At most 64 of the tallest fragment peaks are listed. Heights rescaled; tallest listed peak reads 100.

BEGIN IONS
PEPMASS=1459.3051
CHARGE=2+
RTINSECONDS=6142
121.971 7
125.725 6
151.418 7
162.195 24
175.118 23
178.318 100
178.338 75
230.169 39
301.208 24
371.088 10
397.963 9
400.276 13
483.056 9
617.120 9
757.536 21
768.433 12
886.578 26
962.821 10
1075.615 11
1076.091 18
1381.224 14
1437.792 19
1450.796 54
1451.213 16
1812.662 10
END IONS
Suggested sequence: [TMT6plex]-AVK[TMT6plex]ESTITLQQAEYEFLSFVR, probability 90%
Modified residues: a TMT 6/10/11-plex tag on the N-terminus and a TMT 6/10/11-plex tag on K3
Calculated monoisotopic mass: 2916.6003 Da
Share of listed intensity explained: 37%
Cleavages seen: 6 of 20
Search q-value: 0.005
Species: Homo sapiens
Observed mass: 2916.596 Da
Order not shown by the fragments: S5-E15, F16-V20
Ion assignments:
y_1 +R: 175.118
y_6: 768.433
b_1 +[TMT6plex]-A: 301.208
b_2 +V: 400.276
b_3 +K[TMT6plex]: 757.536
b_4 +E: 886.578
precursor-NH3++: 1450.796
tag ion: 230.169

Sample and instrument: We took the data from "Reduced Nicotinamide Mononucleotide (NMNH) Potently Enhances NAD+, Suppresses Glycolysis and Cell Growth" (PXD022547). This one is from Homo sapiens. Sample details: material: cultured cells. Proteins were proteolysed with trypsin. Instrument: Orbitrap Fusion Lumos, HCD.